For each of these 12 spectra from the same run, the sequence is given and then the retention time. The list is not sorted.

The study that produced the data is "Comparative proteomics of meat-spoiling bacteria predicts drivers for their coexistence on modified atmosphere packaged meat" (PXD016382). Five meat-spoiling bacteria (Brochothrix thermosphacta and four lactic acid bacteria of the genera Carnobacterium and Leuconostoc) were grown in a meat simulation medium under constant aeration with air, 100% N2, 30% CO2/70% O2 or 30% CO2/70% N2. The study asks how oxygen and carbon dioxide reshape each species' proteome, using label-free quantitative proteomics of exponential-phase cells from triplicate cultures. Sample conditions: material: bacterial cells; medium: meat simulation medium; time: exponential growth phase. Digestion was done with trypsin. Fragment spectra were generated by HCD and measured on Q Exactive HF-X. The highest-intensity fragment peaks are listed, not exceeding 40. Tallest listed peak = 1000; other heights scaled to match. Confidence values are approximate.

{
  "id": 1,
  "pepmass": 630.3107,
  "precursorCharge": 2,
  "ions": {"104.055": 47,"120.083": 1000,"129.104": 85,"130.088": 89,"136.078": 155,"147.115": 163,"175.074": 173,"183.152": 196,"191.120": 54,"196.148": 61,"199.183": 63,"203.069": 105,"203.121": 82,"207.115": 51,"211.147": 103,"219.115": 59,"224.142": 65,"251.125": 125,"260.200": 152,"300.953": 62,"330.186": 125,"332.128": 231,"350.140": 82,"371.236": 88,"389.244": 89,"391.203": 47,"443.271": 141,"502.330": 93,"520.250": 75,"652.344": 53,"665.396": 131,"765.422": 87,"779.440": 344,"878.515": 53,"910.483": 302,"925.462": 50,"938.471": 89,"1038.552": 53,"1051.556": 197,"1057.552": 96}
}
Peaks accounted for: 104.06 (immonium M), 120.08 (immonium F), 129.10 (y1-H2O), 130.09 (y1-NH3), 136.08 (immonium Y), 147.12 (y1), 175.07 (a2), 203.07 (b2), 260.20 (y2), 332.13 (b3-H2O), 350.14 (b3), 371.24 (y3-H2O), 389.24 (y3), 391.20 (internal NYL), 502.33 (y4), 520.25 (internal NYLE), 665.40 (y5), 779.44 (y6), 910.48 (y7), 1057.55 (y8)
Top hit: DSFMNYLEIK (prob. 0.99)
RT (min): 58.4

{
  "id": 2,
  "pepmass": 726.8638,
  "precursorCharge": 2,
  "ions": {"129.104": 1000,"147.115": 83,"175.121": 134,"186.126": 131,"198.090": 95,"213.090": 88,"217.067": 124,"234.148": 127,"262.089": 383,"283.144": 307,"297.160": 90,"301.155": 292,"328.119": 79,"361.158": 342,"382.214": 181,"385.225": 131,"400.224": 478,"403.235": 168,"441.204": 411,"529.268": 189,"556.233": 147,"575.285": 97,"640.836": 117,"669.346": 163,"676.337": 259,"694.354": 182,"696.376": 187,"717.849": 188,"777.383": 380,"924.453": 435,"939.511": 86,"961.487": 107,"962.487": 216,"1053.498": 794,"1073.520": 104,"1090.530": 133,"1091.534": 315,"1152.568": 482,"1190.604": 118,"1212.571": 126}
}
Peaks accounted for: 175.12 (y1), 186.13 (internal GK), 283.14 (b3-H2O), 301.16 (b3), 382.21 (b4-H2O), 385.23 (y3-H2O), 400.22 (b4), 403.24 (y3), 529.27 (b5), 575.29 (y5), 640.84 (y11^2+), 669.35 (y12^2+), 676.34 (b6), 717.85 (parent-H2O^2+), 777.38 (b7), 924.45 (y8), 1053.50 (y9), 1152.57 (y10)
Top hit: DGKVEFTTGDVER (prob. 0.99)
RT (min): 36.6

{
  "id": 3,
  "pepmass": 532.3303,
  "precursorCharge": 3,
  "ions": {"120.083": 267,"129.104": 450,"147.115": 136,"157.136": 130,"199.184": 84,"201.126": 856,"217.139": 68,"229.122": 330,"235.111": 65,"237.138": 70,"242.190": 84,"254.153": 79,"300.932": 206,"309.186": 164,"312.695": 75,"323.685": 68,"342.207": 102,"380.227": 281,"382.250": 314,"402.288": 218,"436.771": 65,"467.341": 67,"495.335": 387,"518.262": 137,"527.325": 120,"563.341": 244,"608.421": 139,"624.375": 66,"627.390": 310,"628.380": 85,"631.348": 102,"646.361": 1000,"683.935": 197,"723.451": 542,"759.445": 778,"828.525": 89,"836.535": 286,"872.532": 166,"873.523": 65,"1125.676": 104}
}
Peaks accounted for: 129.10 (y1-H2O), 147.12 (y1), 201.13 (a2), 229.12 (b2), 242.19 (internal IK), 254.15 (internal GPV), 312.70 (b6^2+), 323.69 (y5^2+), 342.21 (b3), 380.23 (y6^2+), 382.25 (internal KGPV), 402.29 (y3), 436.77 (y7^2+), 527.33 (b5), 563.34 (y10^2+), 624.38 (b6), 627.39 (y11^2+), 646.36 (y5), 683.94 (y12^2+), 723.45 (b7), 759.45 (y6), 836.54 (b8), 872.53 (y7), 1125.68 (y10)
Top hit: DIIKGPVILDEVRK (prob. 0.95)
RT (min): 46.6

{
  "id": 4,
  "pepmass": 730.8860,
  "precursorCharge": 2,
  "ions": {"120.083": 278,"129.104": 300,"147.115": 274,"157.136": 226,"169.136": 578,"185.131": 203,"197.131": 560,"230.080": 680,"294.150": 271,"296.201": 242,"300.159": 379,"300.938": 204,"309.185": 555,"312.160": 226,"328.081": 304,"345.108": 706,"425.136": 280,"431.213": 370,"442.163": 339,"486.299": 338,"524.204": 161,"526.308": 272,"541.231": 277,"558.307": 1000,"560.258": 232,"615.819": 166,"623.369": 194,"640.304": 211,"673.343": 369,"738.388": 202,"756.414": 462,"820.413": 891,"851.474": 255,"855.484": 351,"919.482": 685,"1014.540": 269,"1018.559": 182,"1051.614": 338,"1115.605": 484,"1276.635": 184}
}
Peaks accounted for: 120.08 (immonium F), 129.10 (y1-H2O), 147.12 (y1), 157.14 (a2), 185.13 (b2), 300.16 (b3), 486.30 (y4), 738.39 (y6), 851.47 (y7), 1014.54 (y8), 1276.64 (y10)
Top hit: IADFYLDHPEIK (prob. 0.99)
Further peaks fit a co-eluting peptide: DNDPVVFLEHM[Oxidation]K [z=2] - 230.08 (b2), 294.15 (y2), 345.11 (b3), 431.21 (y3), 442.16 (b4), 541.23 (b5), 560.26 (y4), 640.30 (b6), 673.34 (y5), 820.41 (y6), 919.48 (y7), 1018.56 (y8), 1115.61 (y9)
RT (min): 46.3

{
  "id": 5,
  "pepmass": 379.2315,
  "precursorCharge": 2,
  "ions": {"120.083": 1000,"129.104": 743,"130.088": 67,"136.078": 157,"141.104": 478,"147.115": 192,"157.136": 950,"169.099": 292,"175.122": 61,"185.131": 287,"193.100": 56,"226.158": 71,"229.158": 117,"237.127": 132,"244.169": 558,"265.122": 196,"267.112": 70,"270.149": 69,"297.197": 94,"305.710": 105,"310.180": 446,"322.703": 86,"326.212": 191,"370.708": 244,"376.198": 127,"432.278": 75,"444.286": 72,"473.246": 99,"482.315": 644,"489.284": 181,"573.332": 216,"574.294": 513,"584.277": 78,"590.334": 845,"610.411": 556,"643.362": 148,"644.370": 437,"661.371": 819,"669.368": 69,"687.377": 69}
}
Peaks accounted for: 129.10 (y1-H2O), 130.09 (y1-NH3), 147.12 (y1), 157.14 (a2), 185.13 (b2), 226.16 (y2-H2O), 244.17 (y2), 444.29 (y4), 573.33 (y5), 644.37 (y6)
Top hit: IAESLPK (prob. 0.95)
RT (min): 32.6

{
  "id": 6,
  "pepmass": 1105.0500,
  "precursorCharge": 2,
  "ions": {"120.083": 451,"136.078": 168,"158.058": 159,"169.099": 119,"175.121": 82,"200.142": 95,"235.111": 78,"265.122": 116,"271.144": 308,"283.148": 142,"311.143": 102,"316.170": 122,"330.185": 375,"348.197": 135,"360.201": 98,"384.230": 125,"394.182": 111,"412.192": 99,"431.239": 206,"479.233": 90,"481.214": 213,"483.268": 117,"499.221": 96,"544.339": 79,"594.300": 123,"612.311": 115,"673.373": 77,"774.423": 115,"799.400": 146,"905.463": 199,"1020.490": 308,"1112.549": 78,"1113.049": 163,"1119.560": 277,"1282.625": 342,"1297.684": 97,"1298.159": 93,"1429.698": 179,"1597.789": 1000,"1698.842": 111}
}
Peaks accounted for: 120.08 (immonium F), 136.08 (immonium Y), 169.10 (internal PA), 175.12 (y1), 235.11 (internal SF), 265.12 (internal YT), 283.15 (internal FY-CO), 311.14 (internal FY), 316.17 (internal PAF), 330.19 (b3-H2O), 348.20 (b3), 360.20 (y3), 394.18 (internal FYT-H2O), 412.19 (internal FYT), 431.24 (y4), 479.23 (internal PAFY), 594.30 (b5-H2O), 612.31 (b5), 673.37 (y6), 774.42 (y7), 799.40 (y14^2+), 905.46 (y8), 1020.49 (y9), 1119.56 (y10), 1282.63 (y11), 1429.70 (y12), 1597.79 (y14), 1698.84 (y15)
Top hit: LSFYTPAFYVDMTELANAR (prob. 0.99)
RT (min): 65.6

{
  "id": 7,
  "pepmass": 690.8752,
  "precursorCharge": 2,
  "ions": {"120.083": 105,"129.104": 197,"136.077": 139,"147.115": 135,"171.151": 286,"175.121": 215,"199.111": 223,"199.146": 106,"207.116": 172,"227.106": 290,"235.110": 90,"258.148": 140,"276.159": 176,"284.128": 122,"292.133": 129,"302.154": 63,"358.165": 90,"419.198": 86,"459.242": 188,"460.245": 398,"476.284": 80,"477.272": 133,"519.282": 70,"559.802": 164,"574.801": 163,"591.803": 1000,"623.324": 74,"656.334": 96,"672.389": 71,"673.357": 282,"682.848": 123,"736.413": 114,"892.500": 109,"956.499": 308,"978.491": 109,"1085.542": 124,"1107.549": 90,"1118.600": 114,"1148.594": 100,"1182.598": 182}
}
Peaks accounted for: 136.08 (immonium Y), 171.15 (a2), 175.12 (y1), 199.15 (b2), 284.13 (internal PEG), 476.28 (y4), 559.80 (y10-CH4SO^2+), 591.80 (y10^2+), 623.32 (y5), 736.41 (y6), 892.50 (y8-CH4SO), 956.50 (y8), 1085.54 (y9), 1118.60 (y10-CH4SO), 1182.60 (y10)
Top hit: VVPEGYLM[Oxidation]TVTR (prob. 0.99)
RT (min): 45.3

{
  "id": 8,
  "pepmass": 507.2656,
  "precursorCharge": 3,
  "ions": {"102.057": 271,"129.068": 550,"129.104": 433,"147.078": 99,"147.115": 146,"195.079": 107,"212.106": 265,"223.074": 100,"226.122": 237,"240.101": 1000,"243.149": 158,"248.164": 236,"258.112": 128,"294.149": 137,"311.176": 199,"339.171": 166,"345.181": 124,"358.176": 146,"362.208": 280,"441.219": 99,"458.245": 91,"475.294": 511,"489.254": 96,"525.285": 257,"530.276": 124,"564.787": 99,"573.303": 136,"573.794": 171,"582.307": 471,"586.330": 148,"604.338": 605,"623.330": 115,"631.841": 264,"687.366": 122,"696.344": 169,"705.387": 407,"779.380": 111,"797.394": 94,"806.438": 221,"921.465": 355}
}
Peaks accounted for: 102.06 (a1), 129.10 (y1-H2O), 147.12 (y1), 240.10 (b2-H2O), 243.15 (internal NK), 248.16 (y2), 258.11 (b2), 339.17 (b3-H2O), 345.18 (y3-NH3), 358.18 (internal NKD), 362.21 (y3), 475.29 (y4), 525.29 (y9^2+), 573.30 (y10-H2O^2+), 573.79 (y10-NH3^2+), 582.31 (y10^2+), 586.33 (y5-H2O), 604.34 (y5), 623.33 (y11-NH3^2+), 631.84 (y11^2+), 696.34 (b6-H2O), 705.39 (y6), 797.39 (b7-H2O), 806.44 (y7), 921.47 (y8)
Top hit: EQVNKDTTELNTK (prob. 0.99)
RT (min): 26.3

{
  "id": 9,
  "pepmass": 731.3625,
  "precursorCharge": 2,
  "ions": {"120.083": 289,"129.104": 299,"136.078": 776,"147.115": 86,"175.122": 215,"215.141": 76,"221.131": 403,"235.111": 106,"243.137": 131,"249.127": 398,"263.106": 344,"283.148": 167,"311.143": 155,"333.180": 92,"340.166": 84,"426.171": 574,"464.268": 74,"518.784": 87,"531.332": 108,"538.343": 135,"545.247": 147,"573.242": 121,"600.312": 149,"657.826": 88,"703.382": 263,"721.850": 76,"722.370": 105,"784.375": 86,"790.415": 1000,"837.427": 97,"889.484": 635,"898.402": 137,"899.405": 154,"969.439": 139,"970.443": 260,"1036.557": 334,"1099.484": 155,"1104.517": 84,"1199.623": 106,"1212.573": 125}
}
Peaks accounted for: 120.08 (immonium F), 136.08 (immonium Y), 175.12 (y1), 235.11 (a2), 263.11 (b2), 283.15 (internal YF-CO), 311.14 (internal YF), 426.17 (b3), 518.78 (y9^2+), 531.33 (y4), 545.25 (a4), 573.24 (b4), 600.31 (y10^2+), 657.83 (y11^2+), 703.38 (y6), 790.42 (y7), 889.48 (y8), 1036.56 (y9), 1199.62 (y10)
Top hit: FDYFVSGDEVKR (prob. 0.99)
RT (min): 42.9

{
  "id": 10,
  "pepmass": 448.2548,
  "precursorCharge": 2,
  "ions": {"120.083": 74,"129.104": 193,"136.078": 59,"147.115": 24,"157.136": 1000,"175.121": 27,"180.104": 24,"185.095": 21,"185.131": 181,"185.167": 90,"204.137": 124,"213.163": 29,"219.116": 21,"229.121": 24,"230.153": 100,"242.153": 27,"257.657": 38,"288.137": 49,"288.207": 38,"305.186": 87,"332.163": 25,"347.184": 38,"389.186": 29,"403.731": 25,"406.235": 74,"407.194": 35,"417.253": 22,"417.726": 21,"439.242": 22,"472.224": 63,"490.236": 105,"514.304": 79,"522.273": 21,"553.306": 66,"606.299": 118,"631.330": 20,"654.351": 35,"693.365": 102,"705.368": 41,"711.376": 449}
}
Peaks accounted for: 120.08 (immonium F), 157.14 (a2), 185.13 (b2), 204.14 (y2), 230.15 (internal TK), 242.15 (b3), 305.19 (y3), 347.18 (y7-H2O^2+), 403.73 (y8-H2O^2+), 406.24 (y4), 553.31 (y5), 654.35 (y6), 693.37 (y7-H2O), 711.38 (y7)
Top hit: AIGTFTTKG (prob. 0.99)
RT (min): 35.0

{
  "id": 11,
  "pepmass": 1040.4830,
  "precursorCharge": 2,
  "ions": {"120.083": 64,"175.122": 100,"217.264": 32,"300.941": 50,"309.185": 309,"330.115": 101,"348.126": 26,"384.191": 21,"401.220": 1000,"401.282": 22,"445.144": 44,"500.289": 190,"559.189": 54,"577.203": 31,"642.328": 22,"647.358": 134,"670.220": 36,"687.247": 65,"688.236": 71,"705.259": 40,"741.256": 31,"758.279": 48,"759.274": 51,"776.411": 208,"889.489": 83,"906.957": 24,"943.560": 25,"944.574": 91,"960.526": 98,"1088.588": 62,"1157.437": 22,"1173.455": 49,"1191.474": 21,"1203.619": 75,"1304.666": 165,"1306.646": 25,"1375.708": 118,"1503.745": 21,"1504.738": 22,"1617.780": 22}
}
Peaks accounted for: 120.08 (immonium F), 175.12 (y1), 330.12 (b3-H2O), 348.13 (b3), 384.19 (y3-NH3), 401.22 (y3), 445.14 (b4-H2O), 500.29 (y4), 559.19 (b5-H2O), 577.20 (b5), 647.36 (y5), 687.25 (b6-H2O), 688.24 (b6-NH3), 705.26 (b6), 758.28 (b7-H2O), 759.27 (b7-NH3), 776.41 (y6), 889.49 (y7), 960.53 (y8), 1088.59 (y9), 1173.46 (b11-H2O), 1191.47 (b11), 1203.62 (y10), 1304.67 (y11), 1375.71 (y12)
Top hit: EAM[Oxidation]DNQATDQAIEFVPER (prob. 0.99)
RT (min): 46.0

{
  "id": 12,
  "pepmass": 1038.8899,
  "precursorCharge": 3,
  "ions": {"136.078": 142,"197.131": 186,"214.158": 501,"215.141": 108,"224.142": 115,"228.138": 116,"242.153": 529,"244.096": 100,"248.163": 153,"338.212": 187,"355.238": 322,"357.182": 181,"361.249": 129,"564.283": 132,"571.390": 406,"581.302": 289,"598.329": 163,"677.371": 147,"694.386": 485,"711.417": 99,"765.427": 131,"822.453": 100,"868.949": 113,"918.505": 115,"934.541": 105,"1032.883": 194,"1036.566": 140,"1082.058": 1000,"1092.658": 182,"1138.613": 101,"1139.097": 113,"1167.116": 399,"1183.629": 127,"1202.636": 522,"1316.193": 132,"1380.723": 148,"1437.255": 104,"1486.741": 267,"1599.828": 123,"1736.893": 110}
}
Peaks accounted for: 136.08 (immonium Y), 197.13 (internal LT-H2O), 214.16 (a2), 215.14 (internal LT), 224.14 (b2-H2O), 228.14 (internal NL), 242.15 (b2), 244.10 (internal EN), 248.16 (y2), 338.21 (b3-NH3), 355.24 (b3), 357.18 (internal IEN), 361.25 (y3), 564.28 (internal PTEVH), 571.39 (y5), 581.30 (b5-NH3), 598.33 (b5), 677.37 (internal PTEVHL), 694.39 (b6-NH3), 711.42 (b6), 765.43 (b7-NH3), 822.45 (b8-NH3), 868.95 (y15^2+), 934.54 (b9-H2O), 1032.88 (parent-H2O^3+), 1036.57 (y9), 1082.06 (y19^2+), 1138.61 (y20^2+), 1167.12 (y21^2+), 1183.63 (y10), 1202.64 (y22^2+), 1316.19 (y24^2+), 1380.72 (y25^2+), 1437.26 (y26^2+), 1486.74 (y13), 1599.83 (y14), 1736.89 (y15)
Top hit: QLIENLAGIPTEVHLSSEFGYNMPLLTK (prob. 0.99)
RT (min): 62.8